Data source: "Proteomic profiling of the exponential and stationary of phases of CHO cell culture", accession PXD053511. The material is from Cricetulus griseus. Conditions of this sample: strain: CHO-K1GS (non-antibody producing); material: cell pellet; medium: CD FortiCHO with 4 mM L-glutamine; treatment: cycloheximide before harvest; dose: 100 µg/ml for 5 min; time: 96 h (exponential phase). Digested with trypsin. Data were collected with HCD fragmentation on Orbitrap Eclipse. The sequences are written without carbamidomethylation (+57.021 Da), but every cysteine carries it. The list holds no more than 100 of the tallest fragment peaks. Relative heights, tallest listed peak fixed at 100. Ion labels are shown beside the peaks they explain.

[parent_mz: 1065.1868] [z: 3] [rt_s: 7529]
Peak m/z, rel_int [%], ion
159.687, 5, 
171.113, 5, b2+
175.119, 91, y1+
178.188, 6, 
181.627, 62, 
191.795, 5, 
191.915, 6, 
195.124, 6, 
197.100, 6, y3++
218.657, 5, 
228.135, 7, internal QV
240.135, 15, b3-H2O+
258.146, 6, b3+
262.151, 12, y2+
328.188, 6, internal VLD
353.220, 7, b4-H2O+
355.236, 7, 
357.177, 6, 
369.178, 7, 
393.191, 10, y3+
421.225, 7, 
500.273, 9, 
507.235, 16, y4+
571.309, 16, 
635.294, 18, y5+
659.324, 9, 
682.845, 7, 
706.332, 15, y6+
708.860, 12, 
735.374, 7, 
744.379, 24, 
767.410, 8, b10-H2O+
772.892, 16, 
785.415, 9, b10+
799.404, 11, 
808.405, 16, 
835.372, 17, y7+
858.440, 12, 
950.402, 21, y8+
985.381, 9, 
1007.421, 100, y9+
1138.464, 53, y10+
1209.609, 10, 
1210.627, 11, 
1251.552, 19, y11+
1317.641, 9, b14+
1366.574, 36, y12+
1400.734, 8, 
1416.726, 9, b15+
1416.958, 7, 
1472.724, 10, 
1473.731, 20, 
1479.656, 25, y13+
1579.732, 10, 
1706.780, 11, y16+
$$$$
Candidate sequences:
1) GLSIGGTAGAFEQQVAGAVLDLMGDEAQNMSR (high)
Modified residues: none; Mass error: +6.4 ppm; Share of listed intensity explained: 61%; Precursor neutral mass: 3192.539 Da